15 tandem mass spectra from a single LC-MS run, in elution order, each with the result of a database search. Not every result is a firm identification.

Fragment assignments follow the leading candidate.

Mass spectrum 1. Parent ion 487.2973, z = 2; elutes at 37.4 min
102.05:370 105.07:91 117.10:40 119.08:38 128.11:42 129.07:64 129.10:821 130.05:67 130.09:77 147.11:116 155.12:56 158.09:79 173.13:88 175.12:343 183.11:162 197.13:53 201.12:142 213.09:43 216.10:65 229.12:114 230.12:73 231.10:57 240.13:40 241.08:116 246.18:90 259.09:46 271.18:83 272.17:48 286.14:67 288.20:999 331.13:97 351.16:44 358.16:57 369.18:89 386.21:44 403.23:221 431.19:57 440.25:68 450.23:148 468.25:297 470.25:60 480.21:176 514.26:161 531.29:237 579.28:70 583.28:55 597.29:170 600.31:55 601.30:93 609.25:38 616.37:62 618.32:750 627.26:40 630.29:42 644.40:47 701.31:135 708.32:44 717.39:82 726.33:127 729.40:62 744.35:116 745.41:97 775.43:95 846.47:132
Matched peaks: none made
Sequence: not identified

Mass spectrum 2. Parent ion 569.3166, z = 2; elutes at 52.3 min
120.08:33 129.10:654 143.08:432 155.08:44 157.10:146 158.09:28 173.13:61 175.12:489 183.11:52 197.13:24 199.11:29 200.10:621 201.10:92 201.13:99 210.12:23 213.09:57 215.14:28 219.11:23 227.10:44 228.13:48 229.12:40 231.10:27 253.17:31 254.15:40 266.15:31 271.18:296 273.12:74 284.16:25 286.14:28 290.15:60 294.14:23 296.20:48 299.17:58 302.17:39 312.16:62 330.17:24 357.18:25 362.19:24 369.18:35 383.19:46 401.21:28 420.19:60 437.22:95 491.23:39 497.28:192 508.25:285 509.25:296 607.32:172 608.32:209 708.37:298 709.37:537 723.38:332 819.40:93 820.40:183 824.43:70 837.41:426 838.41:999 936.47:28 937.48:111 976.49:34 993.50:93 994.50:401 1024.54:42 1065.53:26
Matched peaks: y(1)-NH3 (158.09) | a(2) (173.13) | y(1) (175.12) | b(2)-H2O (183.11) | b(2) (201.13) | b(3)-H2O (296.20) | y(7)^2 (362.19) | y(5) (497.28) | y(6)-H2O (608.32) | y(7) (723.38) | y(8) (824.43) | y(10) (1024.54)
Sequence: ISLTPEPGAPR [80%]; alternatively another sequence or form [20%]
Probably mixed in: AAGVETVAFDR (2+), giving b(2) (143.08) | b(3) (200.10) | y(2) (290.15) | b(4) (299.17) | y(3) (437.22) | y(4) (508.25) | y(5) (607.32) | y(6) (708.37) | y(7) (837.41) | y(8) (936.47) | y(9) (993.50)

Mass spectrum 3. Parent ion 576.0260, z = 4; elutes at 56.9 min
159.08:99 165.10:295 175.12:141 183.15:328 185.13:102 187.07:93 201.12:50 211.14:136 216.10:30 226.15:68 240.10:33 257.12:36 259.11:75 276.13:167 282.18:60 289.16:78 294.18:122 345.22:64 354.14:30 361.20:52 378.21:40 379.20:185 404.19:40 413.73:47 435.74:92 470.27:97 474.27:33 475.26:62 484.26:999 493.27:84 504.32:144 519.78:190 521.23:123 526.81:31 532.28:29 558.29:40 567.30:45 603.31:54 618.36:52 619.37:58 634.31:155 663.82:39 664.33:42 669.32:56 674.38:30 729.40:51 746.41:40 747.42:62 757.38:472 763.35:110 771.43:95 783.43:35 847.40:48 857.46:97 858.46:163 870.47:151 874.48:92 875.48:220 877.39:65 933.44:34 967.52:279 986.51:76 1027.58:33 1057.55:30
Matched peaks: none made
Sequence: no confident match

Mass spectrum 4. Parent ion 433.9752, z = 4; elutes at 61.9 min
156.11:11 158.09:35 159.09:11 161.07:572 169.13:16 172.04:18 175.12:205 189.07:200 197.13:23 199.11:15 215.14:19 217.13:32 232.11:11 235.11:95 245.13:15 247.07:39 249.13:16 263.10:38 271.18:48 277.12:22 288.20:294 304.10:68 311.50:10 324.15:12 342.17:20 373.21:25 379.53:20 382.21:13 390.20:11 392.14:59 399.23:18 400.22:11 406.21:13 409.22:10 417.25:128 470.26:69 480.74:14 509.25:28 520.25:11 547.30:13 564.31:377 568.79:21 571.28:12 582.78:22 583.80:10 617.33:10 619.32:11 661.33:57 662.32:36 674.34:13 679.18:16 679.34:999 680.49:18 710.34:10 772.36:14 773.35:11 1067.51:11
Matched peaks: a(2) (169.13) | b(2) (197.13) | y(3) (373.21) | y(7)^2 (406.21) | y(4) (470.26) | y(5) (617.33) | y(6) (674.34)
Sequence: VPFEQHALHGFPPEK [85%]; alternatively another sequence or form [15%]
Mods: none; Mass error: -0.9 ppm; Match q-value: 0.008; Order taken from the database: V1-P2, F3-L8, P13-K15
Probably mixed in: GMDFEIR (2+), giving y(1) (175.12) | b(2) (189.07) | y(2) (288.20) | b(3) (304.10) | y(3) (417.25) | y(4) (564.31) | y(5) (679.34)

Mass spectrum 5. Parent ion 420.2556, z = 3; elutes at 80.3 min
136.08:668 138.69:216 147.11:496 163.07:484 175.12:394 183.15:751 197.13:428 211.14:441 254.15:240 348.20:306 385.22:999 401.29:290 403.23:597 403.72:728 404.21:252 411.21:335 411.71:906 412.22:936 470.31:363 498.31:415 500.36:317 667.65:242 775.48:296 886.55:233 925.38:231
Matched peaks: y(2) (163.07) | b(3) (385.22) | a(4) (470.31) | b(4) (498.31) | b(7) (886.55)
Sequence: RVEIFLKPISG [75%]; alternatively another sequence or form [25%]

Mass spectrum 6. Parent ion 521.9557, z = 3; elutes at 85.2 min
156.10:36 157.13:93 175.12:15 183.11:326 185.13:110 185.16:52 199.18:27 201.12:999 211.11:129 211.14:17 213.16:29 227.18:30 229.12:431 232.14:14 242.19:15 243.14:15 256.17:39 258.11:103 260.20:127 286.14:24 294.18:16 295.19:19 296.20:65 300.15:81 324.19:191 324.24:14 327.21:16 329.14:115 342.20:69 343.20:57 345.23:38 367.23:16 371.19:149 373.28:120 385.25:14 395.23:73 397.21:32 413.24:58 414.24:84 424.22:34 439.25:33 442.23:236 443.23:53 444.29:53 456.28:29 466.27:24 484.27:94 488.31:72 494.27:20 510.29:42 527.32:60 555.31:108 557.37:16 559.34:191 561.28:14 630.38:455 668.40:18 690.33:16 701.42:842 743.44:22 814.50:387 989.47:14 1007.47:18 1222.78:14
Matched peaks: y(1) (175.12) | y(2) (232.14) | b(2) (258.11) | a(3) (343.20) | y(3) (345.23) | b(3) (371.19) | y(4) (444.29) | y(5) (557.37) | b(5)-H2O (561.28) | y(6)-H2O (668.40) | b(6)-H2O (690.33) | y(7) (743.44) | b(9)-H2O (989.47) | b(9) (1007.47)
Sequence: EQLHAELGEIVIGR [85%]; alternatively another sequence or form [15%]
Mods: none; Mass error: +2.3 ppm; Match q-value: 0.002; Order taken from the database: E1-Q2, H4-L7, G8-E9
Probably mixed in: EVIAAADLLK (2+), giving b(2) (229.12) | y(2) (260.20) | b(3) (342.20) | y(3) (373.28) | b(4) (413.24) | b(5) (484.27) | y(4) (488.31) | b(6) (555.31) | y(5) (559.34) | y(6) (630.38) | y(7) (701.42) | y(8) (814.50)

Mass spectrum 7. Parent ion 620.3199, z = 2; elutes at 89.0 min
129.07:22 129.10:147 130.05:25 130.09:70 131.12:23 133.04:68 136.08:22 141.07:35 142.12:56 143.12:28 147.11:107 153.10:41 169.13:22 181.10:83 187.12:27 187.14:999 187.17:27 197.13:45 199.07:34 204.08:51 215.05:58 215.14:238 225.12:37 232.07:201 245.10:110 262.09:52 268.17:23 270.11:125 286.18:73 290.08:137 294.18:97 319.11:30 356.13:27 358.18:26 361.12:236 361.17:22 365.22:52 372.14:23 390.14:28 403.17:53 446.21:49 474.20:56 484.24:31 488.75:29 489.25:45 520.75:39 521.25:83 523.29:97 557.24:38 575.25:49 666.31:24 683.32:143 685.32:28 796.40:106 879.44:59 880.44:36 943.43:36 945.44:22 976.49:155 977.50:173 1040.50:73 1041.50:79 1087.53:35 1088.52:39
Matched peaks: none made
Sequence: unidentified
Part of the spectrum fits: TIAC(cam)EIQPM(ox)LC(cam)GTAFK (3+), giving y(1) (147.11) | b(2) (215.14) | b(3) (286.18) | y(2) (294.18) | y(3) (365.22) | b(4) (446.21) | y(5) (523.29) | b(5) (575.25) | y(6) (683.32) | y(7) (796.40)

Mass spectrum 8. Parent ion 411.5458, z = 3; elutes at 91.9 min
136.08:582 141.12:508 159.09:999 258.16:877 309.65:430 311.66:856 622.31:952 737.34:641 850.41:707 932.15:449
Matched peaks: none made
Sequence: unknown

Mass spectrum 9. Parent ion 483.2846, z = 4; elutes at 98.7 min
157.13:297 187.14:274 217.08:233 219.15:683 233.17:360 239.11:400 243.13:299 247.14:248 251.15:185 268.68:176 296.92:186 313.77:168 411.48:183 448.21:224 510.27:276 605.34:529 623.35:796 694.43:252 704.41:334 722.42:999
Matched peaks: none made
Sequence: no peptide assigned

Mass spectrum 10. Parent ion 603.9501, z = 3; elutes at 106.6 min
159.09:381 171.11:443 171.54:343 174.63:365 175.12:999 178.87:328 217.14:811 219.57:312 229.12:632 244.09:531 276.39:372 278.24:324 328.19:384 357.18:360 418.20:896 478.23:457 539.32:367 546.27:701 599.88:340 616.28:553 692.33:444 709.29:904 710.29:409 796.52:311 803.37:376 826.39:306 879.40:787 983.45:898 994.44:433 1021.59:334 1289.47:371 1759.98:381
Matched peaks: none made
Sequence: none found

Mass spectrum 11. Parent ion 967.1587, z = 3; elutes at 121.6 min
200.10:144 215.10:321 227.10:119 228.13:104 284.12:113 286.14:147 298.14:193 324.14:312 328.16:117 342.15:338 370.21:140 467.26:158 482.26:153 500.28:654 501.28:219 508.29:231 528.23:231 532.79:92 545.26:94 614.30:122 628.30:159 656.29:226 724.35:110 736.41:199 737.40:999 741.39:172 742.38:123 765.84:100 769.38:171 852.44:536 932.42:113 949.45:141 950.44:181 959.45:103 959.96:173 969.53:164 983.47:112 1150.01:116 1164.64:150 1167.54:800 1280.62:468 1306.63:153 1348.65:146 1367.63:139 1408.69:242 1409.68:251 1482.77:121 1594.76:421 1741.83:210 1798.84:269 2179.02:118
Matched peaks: b(2) (215.10) | b(3) (286.14) | y(5) (500.28) | b(7)-H2O (724.35) | y(14)^2 (741.39) | b(7) (742.38) | y(11) (1164.64)
Sequence: DVAQQISGGSQSIFGLM(ox)VESHLVPGAQK [60%]; alternatively another sequence or form [40%]

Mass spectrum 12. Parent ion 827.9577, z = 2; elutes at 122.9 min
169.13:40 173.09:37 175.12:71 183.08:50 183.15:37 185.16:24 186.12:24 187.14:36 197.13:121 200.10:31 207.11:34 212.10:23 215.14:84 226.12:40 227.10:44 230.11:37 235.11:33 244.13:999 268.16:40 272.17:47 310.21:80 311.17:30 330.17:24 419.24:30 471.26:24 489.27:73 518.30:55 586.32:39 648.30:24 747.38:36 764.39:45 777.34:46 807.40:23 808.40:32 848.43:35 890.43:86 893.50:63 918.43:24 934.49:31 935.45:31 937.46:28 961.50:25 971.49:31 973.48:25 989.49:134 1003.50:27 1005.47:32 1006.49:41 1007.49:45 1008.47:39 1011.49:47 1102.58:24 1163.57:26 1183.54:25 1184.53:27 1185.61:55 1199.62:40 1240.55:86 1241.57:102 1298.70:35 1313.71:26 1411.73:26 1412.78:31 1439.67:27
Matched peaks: none made
Sequence: not identified

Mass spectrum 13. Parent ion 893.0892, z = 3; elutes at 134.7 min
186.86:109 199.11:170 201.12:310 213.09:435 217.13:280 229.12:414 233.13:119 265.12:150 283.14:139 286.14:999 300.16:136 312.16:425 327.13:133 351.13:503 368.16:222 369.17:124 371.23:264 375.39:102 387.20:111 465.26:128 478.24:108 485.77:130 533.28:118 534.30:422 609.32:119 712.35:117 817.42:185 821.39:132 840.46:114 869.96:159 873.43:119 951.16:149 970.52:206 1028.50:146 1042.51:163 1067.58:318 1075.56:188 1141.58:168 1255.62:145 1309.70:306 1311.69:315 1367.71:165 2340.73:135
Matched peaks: none made
Sequence: unassigned

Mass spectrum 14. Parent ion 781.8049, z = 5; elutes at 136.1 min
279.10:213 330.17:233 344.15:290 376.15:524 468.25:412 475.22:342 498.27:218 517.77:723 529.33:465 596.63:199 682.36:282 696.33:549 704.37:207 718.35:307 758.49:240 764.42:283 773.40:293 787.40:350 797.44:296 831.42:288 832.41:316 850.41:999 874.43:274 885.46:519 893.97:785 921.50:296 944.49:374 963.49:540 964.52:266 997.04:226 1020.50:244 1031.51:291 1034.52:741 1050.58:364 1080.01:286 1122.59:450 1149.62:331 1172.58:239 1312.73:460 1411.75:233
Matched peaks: internal YD (279.10) | internal SIE (330.17) | internal PYD (376.15) | internal PYDV (475.22) | b(11)^2 (517.77) | y(5) (529.33) | b(7) (696.33) | y(7) (758.49) | b(9)-H2O (832.41) | b(9) (850.41) | y(15)-NH3^2 (885.46) | y(15)^2 (893.97) | y(16)^2 (944.49) | b(10) (963.49) | b(11) (1034.52) | y(9) (1050.58) | y(11) (1312.73)
Sequence: LTGHADTPGIAVASIEELNQTPYDVYVEYTKPTIAK [90%]
Mods: none; Mass error: +2.5 ppm; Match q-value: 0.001; Order taken from the database: L1-T7, P8-G9, V12-Q20, P22-V25, Y26-V27, E28-Y29, T30-K31, P32-K36

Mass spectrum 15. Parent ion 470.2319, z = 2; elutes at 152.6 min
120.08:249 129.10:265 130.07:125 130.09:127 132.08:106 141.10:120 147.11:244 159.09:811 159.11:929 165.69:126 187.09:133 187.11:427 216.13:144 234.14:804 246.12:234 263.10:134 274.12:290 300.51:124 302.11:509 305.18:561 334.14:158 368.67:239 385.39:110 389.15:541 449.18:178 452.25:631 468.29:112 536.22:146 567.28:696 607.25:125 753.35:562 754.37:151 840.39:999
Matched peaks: none made
Sequence: unknown

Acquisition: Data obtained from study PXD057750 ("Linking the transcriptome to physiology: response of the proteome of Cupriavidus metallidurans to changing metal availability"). Species of origin: Cupriavidus metallidurans CH34. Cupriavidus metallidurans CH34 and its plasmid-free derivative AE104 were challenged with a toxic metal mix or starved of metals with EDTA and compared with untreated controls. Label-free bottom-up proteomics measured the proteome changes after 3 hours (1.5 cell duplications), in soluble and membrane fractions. Sample details: medium: Tris-buffered mineral salt medium with sodium gluconate. Enzyme used for proteolysis: trypsin. How were the spectra acquired? On Orbitrap Exploris 480, using HCD.